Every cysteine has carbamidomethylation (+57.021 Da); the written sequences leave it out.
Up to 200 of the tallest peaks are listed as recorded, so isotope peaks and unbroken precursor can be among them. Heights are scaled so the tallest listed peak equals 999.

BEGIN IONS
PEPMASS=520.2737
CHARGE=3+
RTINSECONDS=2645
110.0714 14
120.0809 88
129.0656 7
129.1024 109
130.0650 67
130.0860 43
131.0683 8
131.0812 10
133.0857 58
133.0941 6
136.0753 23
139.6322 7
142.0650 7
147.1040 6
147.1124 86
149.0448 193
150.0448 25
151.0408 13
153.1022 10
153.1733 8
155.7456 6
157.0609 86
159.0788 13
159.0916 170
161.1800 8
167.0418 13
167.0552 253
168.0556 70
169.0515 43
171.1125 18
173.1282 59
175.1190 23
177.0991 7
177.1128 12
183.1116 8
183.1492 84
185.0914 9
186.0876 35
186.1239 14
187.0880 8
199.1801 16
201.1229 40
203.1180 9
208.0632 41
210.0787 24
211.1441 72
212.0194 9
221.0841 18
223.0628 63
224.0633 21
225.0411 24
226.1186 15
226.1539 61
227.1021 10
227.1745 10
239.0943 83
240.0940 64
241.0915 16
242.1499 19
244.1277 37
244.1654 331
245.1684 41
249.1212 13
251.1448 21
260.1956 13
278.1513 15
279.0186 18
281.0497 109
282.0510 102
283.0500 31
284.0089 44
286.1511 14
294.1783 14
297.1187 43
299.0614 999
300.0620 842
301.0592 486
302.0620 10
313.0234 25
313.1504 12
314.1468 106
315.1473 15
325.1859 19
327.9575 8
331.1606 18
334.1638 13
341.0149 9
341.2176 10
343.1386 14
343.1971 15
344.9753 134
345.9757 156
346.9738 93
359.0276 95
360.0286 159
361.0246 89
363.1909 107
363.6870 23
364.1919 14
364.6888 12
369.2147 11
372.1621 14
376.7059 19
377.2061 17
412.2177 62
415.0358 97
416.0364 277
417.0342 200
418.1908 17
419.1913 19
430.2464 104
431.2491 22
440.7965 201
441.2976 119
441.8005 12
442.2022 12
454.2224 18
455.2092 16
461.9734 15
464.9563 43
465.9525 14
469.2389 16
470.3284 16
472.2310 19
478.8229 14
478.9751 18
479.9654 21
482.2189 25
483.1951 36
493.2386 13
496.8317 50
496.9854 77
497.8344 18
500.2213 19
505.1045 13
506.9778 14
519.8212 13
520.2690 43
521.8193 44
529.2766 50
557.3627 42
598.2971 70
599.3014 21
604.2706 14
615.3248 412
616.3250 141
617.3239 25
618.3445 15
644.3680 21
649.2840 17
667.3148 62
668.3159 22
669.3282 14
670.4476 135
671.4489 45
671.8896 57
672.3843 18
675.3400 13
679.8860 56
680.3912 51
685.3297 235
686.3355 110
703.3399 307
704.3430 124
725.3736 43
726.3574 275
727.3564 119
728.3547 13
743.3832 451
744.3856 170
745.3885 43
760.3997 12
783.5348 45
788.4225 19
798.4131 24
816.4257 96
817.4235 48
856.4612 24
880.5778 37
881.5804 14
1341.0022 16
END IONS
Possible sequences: {"KDVWSSIQGQWPK": "99%"}
Modified residues: none | Precursor error: +3.4 ppm | Bonds covered: 9 of 12 | Organism: Homo sapiens | Measured neutral mass: 1557.799 Da | Order not shown by the fragments: K1-D2, G9-Q10
What each peak is:
- 147.1124: y1
- 244.1654: y2
- 430.2464: y3
- 615.3248: y5
- 743.3832: y6
- 856.4612: y7
- 244.1277: b2
- 343.1971: b3
- 529.2766: b4
- 703.3399: b6
- 816.4257: b7
- 129.1024: y1-H2O
- 130.0860: y1-NH3
- 226.1539: y2-H2O
- 726.3574: y6-NH3
- 226.1186: b2-H2O
- 227.1021: b2-NH3
- 325.1859: b3-H2O
- 598.2971: b5-H2O
- 685.3297: b6-H2O
- 798.4131: b7-H2O
- 520.2690: precursor+++
- 314.1468: internal QGQ
- 500.2213: internal QGQW
- 159.0916: Imm-W
- 245.1684: y2 isotope
- 315.1473: internal QGQ isotope
- 431.2491: y3 isotope
- 599.3014: b5-H2O isotope
- 616.3250: y5 isotope
- 617.3239: y5 2nd isotope
- 686.3355: b6-H2O isotope
- 704.3430: b6 isotope
- 727.3564: y6-NH3 isotope
- 728.3547: y6-NH3 2nd isotope
- 744.3856: y6 isotope
- 745.3885: y6 2nd isotope
- 817.4235: b7 isotope

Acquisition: Derived from Homo sapiens. Proteins were subjected to digestion with trypsin. Ions fragmented via HCD.